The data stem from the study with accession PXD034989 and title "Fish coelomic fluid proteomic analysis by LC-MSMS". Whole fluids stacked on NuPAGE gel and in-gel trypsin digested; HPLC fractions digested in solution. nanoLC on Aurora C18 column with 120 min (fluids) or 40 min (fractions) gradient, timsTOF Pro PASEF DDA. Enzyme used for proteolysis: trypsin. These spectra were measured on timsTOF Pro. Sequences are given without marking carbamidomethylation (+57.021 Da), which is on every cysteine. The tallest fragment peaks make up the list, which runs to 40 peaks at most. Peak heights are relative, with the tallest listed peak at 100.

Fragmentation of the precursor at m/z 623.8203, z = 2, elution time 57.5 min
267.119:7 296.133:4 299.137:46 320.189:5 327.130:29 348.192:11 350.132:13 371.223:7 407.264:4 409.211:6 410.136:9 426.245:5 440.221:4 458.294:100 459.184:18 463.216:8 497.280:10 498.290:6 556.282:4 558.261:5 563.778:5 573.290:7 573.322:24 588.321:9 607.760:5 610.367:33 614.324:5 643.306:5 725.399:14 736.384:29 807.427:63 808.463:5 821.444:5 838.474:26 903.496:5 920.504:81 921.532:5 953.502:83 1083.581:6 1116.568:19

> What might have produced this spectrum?
YYLAYDPTLK
Reliability: 0.99

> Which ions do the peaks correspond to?
458.294 (y4), 920.504 (y8), 807.427 (y7), 299.137 (a2), 736.384 (y6), 327.130 (b2), 573.322 (y5), 350.132 (int. AYD), 348.192 (int. YLA), 463.216 (int. LAYD), 1083.581 (y9), 903.496 (y8-17), 440.221 (b3)

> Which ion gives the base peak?
The signal at m/z 458.294 corresponds to y4, namely the last 4 residues (PTLK), charge 1+.

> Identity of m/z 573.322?
The peak at m/z 573.322 is the ion y5, which here means the last 5 residues (DPTLK), charge 1+.